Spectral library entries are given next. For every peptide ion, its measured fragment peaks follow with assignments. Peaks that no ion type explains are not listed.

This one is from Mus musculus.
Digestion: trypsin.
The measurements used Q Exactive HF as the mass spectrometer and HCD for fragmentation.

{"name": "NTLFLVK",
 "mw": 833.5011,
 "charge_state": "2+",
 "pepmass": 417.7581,
 "mz": [120.081, 246.181, 147.113, 506.334, 130.086, 129.102, 188.103, 374.244, 619.415, 359.266, 216.098, 311.171],
 "i": [999, 875, 812, 774, 607, 590, 476, 324, 313, 271, 192, 156],
 "ion": ["imm(F)", "y2", "y1", "y4", "y1-NH3", "y1-H2O", "a2", "LFL internal", "y5", "y3", "b2", "b3-H2O"]}
Reliability: 0.99

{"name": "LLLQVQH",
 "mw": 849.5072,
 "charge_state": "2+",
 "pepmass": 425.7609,
 "mz": [199.181, 156.077, 242.150, 267.109, 227.175, 624.344, 383.204, 494.238, 341.217, 284.135, 266.124, 737.431, 493.250, 228.134, 355.231, 511.266],
 "i": [999, 628, 387, 306, 300, 228, 220, 176, 154, 127, 127, 73, 67, 66, 66, 44],
 "ion": ["a2", "y1", "LQ internal", "y2-NH3", "b2", "y5", "y3", "y4-NH3", "LQV internal", "y2", "y2-H2O", "y6", "y4-H2O", "QV internal", "LLQ internal", "y4"]}
Reliability: 0.99